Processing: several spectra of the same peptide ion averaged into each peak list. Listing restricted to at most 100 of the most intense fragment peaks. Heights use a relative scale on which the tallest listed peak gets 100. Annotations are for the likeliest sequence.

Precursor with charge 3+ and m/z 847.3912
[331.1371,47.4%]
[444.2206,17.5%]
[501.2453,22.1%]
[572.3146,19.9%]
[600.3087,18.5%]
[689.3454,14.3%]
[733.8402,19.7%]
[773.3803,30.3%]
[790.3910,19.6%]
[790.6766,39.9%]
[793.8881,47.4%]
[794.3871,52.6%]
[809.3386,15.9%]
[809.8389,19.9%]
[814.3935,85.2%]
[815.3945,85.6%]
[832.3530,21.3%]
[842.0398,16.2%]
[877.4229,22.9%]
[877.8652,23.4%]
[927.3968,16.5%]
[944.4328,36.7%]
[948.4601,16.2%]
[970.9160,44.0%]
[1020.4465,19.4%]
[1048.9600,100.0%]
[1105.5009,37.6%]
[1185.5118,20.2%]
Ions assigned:
331.14 → b3
444.22 → b4
501.25 → b5
572.31 → a6
600.31 → b6
689.35 → y5
790.39 → y6
790.68 → y21+++
809.34 → y14++
809.84 → y14++ isotope
832.35 → b16++
877.42 → y7
877.87 → y15++
927.40 → y16++
948.46 → y8
970.92 → y17++
1020.45 → y18++
1048.96 → y19++
1105.50 → y20++
1185.51 → y21++
Call: GLC[+57.0215]LGVSVHHAAC[+57.0215]DDASTMHFVR - 0.99
PTMs: carbamidomethylation on C3 and carbamidomethylation on C13; Molecular formula: C106H166N34O33S3; Calculated monoisotopic mass: 2539.1519 Da; Cleavages seen: 12 of 22

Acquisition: The sample comes from Zea mays. Precursors were fragmented using CID.